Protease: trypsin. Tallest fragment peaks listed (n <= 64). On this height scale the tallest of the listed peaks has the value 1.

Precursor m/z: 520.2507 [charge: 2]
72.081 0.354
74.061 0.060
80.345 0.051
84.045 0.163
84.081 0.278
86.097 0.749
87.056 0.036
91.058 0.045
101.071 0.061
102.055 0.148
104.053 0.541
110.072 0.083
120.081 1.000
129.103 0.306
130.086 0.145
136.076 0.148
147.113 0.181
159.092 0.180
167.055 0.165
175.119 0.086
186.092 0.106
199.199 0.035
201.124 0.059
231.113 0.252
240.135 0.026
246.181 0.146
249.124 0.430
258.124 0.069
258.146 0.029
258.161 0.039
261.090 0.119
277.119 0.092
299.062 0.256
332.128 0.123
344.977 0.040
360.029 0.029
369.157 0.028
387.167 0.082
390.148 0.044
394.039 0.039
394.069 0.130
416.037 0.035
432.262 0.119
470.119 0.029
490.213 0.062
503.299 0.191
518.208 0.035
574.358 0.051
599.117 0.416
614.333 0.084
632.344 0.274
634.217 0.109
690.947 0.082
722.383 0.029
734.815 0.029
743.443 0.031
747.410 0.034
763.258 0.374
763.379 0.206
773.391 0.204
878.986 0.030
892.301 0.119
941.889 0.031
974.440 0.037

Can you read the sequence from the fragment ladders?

A precursor at m/z 520.2507 with charge 2+ means a neutral mass of 1038.487 Da.

We read the y series from the C-terminus, starting from water plus a proton (19.018):
y1 147.113: +128.095 = K
y2 246.181: +99.068 = V
y3 432.262: +186.081 = W
y4 503.299: +71.037 = A
y5 632.344: +129.045 = E
y6 763.379: +131.035 = M
Delta mass, final y ion to intact peptide (MH+): 276.12 = a gap consistent with E + F

From these steps alone: [gap 276.12]MEAWVK.

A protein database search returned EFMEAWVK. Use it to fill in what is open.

276.12: EF, 276.111 by calculation
The peptide's calculated mass is 1038.484 Da.

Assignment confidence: 99%
Identified fragments:
72.081 → imm(V)
84.045 → imm(E-H2O)
84.081 → imm(K-NH3)
102.055 → a1
104.053 → imm(M)
120.081 → imm(F)
129.103 → y1-H2O
130.086 → y1-NH3
147.113 → y1
159.092 → imm(W)
246.181 → y2
249.124 → a2
258.124 → internal AW
261.090 → internal ME
277.119 → b2
332.128 → internal MEA
369.157 → internal EAW-H2O
387.167 → internal EAW
390.148 → b3-H2O
432.262 → y3
503.299 → y4
518.208 → internal MEAW
614.333 → y5-H2O
632.344 → y5
763.379 → y6